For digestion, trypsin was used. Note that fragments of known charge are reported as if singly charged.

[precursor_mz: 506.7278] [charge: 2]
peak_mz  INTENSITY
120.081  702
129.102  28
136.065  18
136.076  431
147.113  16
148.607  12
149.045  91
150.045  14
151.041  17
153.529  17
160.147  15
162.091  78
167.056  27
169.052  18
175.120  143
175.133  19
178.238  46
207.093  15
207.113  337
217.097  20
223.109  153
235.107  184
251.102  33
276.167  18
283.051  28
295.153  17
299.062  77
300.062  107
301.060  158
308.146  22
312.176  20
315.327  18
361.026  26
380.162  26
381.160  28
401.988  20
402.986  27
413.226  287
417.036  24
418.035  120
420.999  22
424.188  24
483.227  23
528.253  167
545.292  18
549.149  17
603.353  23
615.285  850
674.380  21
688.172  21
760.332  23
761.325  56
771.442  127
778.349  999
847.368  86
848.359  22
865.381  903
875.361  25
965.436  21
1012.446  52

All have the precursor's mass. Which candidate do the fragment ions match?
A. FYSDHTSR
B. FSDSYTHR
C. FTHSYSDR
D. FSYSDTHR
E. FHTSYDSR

FSYSDTHR, choice D.

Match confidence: almost certain
Fragment assignments:
175.120,y1
312.176,y2
413.226,y3
528.253,y4
615.285,y5
308.146,y5^2+
778.349,y6
865.381,y7
235.107,b2
295.153,y2-17
760.332,y6-18
761.325,y6-17
847.368,y7-18
848.359,y7-17
424.188,y7-18^2+
217.097,b2-18
380.162,b3-18
207.113,a2
1012.446,parent
223.109,int SY-28
251.102,int SY
120.081,imm F
136.076,imm Y